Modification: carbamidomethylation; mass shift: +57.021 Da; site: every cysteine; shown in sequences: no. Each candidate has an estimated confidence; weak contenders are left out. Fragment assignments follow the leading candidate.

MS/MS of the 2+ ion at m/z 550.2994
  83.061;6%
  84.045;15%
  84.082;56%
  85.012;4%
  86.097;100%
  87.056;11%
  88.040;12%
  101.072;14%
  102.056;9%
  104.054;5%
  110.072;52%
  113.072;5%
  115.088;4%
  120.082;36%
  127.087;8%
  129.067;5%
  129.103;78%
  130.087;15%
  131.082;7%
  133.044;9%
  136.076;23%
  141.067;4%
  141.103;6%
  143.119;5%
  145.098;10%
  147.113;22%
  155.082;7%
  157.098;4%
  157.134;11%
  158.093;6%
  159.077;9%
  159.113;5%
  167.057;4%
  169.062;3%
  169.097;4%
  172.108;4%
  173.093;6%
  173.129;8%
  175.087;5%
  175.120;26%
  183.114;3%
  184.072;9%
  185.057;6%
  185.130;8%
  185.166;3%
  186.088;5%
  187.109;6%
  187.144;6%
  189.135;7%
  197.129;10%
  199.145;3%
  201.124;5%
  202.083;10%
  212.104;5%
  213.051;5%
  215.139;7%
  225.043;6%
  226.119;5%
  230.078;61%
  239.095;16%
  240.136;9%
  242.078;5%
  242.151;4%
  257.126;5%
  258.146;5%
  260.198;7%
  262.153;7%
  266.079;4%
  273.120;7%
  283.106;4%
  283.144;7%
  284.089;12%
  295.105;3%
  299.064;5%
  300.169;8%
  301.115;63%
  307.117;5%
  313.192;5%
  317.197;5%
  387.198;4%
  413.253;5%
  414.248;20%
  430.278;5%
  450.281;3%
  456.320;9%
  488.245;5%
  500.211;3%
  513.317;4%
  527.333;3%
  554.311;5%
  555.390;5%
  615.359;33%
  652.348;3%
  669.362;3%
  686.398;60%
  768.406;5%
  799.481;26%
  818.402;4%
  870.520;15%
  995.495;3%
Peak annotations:
- 86.097: imm(L/I)
- 301.115: b3
- 230.078: b2
- 686.398: y6
- 615.359: y5
- 799.481: y7
- 84.045: imm(Q-NH3)
- 870.520: y8
- 101.072: imm(Q)
- 284.089: b3-NH3
- 88.040: imm(D)
- 87.056: a1
- 202.083: a2
- 300.169: y2-NH3
- 273.120: a3
- 189.135: y1
- 257.126: int(AGQ)
- 317.197: y2
- 213.051: b2-NH3
- 413.253: y3-NH3
- 430.278: y3
- 172.108: y1-NH3
- 283.106: b3-H2O
- 242.151: int(LAG)
Putative peptide: NDALAGQLQR[Methyl] (prob. 85%)
Chemical formula: C45H78N16O16
Bond coverage: 7 of 9
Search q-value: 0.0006
Measured neutral mass: 1098.584 Da
Order not fixed by the main ion series: N1-D2, G6-Q7

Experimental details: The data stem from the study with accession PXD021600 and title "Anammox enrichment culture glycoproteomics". The study's record names Candidatus Kuenenia stuttgartensis and Candidatus Brocadia sapporoensis. Conditions of this sample: material: enrichment culture biomass. Proteins were subjected to digestion with trypsin. Setup: Q Exactive, HCD.